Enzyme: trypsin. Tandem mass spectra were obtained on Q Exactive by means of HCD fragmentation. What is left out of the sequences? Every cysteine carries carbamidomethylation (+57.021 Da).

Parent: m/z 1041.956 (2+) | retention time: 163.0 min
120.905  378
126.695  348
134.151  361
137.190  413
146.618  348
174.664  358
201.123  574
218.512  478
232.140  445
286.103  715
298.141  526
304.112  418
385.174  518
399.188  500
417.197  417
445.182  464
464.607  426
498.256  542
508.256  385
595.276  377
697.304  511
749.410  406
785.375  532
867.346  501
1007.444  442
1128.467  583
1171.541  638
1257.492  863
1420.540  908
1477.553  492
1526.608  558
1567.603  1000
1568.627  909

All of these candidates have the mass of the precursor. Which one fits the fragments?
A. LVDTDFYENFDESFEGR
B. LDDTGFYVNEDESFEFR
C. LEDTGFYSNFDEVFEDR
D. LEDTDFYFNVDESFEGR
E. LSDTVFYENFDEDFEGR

E fits best. b and y ions matched: 3 for A, 0 for B, 0 for C, 3 for D and 9 for E.

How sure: 0.99
Explained peaks:
b2 201.123
y2 232.140
internal-SDT-H2O 286.103
b3-H2O 298.141
internal-SDT 304.112
b4-H2O 399.188
b4 417.197
b5-H2O 498.256
y4 508.256
y7 867.346
y9 1128.467
y10 1257.492
y11 1420.540
y12 1567.603